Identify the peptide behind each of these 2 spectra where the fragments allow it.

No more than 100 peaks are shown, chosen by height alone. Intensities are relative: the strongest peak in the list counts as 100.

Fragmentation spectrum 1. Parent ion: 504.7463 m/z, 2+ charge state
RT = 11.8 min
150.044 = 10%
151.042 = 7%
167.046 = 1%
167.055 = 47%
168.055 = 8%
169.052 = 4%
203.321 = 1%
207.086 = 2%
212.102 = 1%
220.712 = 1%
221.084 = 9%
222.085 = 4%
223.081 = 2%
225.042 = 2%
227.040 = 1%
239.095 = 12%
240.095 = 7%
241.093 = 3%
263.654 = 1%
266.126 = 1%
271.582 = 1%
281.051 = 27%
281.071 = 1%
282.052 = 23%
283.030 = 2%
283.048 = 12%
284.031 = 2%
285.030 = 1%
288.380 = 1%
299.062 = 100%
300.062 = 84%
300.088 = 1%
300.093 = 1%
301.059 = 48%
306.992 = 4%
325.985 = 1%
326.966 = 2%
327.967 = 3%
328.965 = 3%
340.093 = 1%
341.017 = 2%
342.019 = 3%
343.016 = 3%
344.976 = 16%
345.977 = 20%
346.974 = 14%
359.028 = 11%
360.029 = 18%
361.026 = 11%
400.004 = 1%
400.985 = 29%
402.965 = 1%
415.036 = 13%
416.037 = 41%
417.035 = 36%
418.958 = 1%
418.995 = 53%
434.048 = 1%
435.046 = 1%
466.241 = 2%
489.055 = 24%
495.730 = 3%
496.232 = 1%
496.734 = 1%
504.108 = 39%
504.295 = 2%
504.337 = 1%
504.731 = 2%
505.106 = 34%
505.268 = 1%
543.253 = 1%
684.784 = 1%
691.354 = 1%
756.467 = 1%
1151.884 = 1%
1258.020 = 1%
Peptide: M[Oxidation]KQPATM[Oxidation]K[Acetyl] 30%; alternatively [Acetyl]-M[Oxidation]KQPATM[Oxidation]K 25%; alternatively another sequence or form 45%
Explained peaks for the leading candidate: none

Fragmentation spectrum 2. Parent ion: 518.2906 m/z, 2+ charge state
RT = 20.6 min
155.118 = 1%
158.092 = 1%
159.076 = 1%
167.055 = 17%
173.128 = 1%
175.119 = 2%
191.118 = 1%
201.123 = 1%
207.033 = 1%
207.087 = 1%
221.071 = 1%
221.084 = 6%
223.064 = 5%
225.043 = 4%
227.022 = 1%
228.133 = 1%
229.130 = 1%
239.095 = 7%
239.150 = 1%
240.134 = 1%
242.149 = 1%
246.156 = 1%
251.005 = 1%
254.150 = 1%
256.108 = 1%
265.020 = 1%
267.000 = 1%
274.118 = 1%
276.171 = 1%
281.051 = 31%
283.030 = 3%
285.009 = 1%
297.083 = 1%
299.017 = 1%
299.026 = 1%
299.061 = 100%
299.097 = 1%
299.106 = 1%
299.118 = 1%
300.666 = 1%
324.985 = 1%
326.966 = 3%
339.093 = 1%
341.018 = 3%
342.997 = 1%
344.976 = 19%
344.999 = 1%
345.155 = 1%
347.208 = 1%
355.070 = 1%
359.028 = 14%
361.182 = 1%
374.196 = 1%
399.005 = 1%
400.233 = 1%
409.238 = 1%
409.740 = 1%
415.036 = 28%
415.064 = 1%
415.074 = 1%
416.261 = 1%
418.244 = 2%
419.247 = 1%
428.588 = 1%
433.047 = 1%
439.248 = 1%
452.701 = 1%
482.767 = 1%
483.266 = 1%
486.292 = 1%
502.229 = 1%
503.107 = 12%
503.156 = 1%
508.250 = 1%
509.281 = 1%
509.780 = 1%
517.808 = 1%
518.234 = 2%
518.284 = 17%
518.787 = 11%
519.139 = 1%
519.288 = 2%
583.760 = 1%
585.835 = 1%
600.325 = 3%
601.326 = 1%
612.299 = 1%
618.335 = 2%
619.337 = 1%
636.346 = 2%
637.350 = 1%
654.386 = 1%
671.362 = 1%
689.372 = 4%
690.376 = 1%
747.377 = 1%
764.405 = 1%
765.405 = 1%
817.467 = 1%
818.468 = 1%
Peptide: AFKLQSWR 90%
Error: +0.5 ppm
Explained intensity: 5%
Bonds covered: 4 of 7
Explained peaks: 689.372 = y5, 175.119 = y1, 191.118 = a2, 817.467 = y6, 690.376 = y5 M+1, 409.238 = y6^2, 482.767 = y7^2, 409.740 = y6^2 M+1, 671.362 = y5-H2O, 158.092 = y1-NH3, 509.780 = prec-NH3^2, 509.281 = prec-H2O^2, 483.266 = y7^2 M+1, 400.233 = y6-H2O^2, 818.468 = y6 M+1, 347.208 = b3

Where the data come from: Digestion was done with trypsin. Fragmentation technique: HCD.